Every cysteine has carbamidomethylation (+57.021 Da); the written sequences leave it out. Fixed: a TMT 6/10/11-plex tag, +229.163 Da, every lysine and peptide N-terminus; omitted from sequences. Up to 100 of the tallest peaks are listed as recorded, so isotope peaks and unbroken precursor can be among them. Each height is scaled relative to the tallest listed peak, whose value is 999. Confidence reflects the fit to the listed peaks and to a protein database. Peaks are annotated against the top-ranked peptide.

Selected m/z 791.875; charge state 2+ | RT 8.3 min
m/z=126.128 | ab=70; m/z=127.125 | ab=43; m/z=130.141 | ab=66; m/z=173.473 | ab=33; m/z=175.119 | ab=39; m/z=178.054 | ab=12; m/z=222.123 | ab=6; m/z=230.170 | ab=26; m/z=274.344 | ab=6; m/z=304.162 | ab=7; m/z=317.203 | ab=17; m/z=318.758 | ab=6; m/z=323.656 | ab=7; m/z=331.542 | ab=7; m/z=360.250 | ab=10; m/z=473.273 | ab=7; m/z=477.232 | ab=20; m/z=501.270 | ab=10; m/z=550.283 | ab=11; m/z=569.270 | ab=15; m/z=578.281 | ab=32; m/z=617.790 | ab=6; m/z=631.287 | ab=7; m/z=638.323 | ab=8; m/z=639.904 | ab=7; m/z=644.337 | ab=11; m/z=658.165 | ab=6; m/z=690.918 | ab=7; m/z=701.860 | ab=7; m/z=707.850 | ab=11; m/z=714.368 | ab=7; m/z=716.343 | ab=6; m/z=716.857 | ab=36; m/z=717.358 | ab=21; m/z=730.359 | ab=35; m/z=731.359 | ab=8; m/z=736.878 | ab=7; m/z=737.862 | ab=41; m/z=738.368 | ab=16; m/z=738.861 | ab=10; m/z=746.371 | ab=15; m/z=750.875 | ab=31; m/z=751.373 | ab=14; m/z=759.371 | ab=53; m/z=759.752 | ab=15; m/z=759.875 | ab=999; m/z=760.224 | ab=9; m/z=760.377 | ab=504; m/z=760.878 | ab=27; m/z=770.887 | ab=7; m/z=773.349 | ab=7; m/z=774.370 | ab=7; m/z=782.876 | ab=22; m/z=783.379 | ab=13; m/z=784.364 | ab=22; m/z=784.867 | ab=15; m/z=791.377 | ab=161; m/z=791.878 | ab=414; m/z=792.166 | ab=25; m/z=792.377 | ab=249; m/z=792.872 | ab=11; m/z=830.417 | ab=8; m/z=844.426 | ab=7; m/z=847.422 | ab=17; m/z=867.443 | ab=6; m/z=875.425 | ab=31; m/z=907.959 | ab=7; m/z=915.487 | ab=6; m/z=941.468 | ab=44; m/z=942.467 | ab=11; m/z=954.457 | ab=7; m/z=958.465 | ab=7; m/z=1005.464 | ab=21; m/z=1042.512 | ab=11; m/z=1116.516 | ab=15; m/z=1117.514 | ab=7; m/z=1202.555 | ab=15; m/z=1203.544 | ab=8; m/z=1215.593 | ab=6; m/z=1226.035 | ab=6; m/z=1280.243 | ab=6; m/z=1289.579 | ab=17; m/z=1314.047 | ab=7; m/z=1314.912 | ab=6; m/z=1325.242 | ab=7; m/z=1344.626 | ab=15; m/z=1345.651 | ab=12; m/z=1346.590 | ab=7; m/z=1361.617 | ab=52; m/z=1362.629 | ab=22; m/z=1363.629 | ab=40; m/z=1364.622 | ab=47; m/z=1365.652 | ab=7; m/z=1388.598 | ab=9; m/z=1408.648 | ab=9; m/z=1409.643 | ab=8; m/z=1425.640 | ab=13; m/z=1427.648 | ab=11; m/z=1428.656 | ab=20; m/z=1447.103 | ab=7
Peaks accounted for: 126.128 is reporter ion, 127.125 is reporter ion, 130.141 is reporter ion, 175.119 is y1+, 230.170 is intact tag, 304.162 is y2+, 317.203 is b1+, 477.232 is b2+, 550.283 is a3+, 578.281 is b3+, 644.337 is y6-CH4SO+, 746.371 is b5+, 759.875 is p-CH4SO++, 760.377 is p-CH4SO++ iso1, 760.878 is p-CH4SO++ iso2, 782.876 is p-H2O++, 783.379 is p-H2O++ iso1, 791.878 is p++, 792.377 is p++ iso1, 792.872 is p++ iso2, 847.422 is a6+, 875.425 is b6+, 941.468 is y9-CH4SO+, 942.467 is y9-CH4SO+ iso1, 1005.464 is y9+, 1042.512 is y10-CH4SO+, 1116.516 is b9-CH4SO+, 1117.514 is b9-CH4SO+ iso1, 1202.555 is y11-CH4SO+, 1215.593 is b10-CH4SO+, 1344.626 is b11-CH4SO+
First choice: SCTPAEM(+15.99)SAVER, probability 0.90
Modified residues: oxidation on M7 | Formula: C60[13C]4H108N17[15N]O24S2 | Explained intensity: 72% | Cleavages seen: 7 of 11 | Precursor neutral mass: 1581.735 Da

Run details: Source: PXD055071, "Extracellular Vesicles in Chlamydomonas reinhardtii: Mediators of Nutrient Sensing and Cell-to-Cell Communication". Organism(s): Chlamydomonas reinhardtii. Sample conditions: material: extracellular vesicles from culture medium. Proteolysis was carried out with trypsin. Instrument: Orbitrap Fusion, HCD.